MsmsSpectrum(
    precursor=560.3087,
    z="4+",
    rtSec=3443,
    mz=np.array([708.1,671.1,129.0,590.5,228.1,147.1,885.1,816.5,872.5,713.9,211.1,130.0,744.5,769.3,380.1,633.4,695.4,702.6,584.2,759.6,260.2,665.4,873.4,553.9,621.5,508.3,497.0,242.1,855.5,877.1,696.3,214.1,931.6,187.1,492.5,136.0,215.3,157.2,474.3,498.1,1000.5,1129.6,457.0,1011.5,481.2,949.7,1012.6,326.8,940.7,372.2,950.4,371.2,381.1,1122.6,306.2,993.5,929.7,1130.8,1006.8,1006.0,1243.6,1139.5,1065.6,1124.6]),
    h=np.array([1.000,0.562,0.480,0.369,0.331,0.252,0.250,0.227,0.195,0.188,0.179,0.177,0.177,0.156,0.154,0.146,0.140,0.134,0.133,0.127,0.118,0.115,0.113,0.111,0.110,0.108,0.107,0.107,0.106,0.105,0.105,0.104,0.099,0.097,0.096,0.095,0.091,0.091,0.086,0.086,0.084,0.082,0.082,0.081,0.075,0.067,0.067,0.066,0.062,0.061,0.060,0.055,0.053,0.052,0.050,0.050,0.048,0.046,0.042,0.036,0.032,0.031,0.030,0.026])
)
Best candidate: VQLEHLEFLEKQNEQLLK
Certainty: 0.99
Modifications: none | Formula: C101H164N26O31 | Calculated monoisotopic mass: 2237.2056 Da | Share of listed intensity explained: 61% | Bond coverage: 13 of 17 | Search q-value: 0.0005 | Protein: Phospholipase C, beta 4 (Plcb4, A2AT93) | Protein positions: 200-217 | Species: Mus musculus | Precursor neutral mass: 2237.206 Da
Annotated peaks:
* 129.0 = y1-H2O
* 147.1 = y1
* 187.1 = y3++
* 211.1 = b2-NH3
* 228.1 = b2
* 242.1 = y2-H2O
* 260.2 = y2
* 590.5 = y14+++
* 633.4 = y15+++
* 671.1 = y16+++
* 695.4 = y11++
* 708.1 = y17-H2O+++ or y17-NH3+++
* 713.9 = y17+++
* 744.5 = y6
* 816.5 = y13++
* 855.5 = y7-NH3
* 872.5 = y7
* 873.4 = y7 13C
* 885.1 = y14++
* 940.7 = y15-H2O++
* 949.7 = y15++
* 1000.5 = y8
* 1006.0 = y16++
* 1129.6 = y9

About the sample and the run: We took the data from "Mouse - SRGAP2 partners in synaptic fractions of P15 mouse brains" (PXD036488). Derived from Mus musculus. Recorded for this sample: strain: Swiss; material: brain synaptic membrane fraction; time: postnatal day 15; extract: co-immunoprecipitation, on-bead tryptic digest. Digestion of the proteins employed trypsin. Instrument: Orbitrap Fusion (fragmentation by HCD). Expect fragment mass errors of up to 0.5 m/z.